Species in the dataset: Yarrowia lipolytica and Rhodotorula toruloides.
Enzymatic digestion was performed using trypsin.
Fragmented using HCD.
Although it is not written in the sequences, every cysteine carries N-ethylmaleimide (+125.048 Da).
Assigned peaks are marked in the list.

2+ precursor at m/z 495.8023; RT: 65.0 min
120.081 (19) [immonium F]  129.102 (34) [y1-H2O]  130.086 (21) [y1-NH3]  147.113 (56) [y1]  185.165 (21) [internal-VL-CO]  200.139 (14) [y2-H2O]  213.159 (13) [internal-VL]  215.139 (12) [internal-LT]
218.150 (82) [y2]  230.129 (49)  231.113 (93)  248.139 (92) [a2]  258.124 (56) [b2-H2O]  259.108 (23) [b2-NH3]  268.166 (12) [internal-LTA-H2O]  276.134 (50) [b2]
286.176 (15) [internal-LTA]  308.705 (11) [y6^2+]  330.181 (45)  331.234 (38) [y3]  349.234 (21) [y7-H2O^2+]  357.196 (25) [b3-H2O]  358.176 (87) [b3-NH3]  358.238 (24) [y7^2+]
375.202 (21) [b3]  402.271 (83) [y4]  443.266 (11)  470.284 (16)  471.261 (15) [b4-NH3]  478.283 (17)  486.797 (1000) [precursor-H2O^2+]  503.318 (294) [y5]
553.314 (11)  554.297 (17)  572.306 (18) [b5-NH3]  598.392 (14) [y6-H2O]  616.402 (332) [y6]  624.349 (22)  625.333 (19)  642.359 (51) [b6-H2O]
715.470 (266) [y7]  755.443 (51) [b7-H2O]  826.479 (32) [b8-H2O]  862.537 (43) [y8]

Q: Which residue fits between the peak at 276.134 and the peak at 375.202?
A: That is a gap of 99.068, so it matches valine (V) (residue mass 99.068).

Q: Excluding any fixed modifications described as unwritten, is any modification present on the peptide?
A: No modifications to list.

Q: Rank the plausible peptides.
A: QFVLTALAK
Reliability: 0.99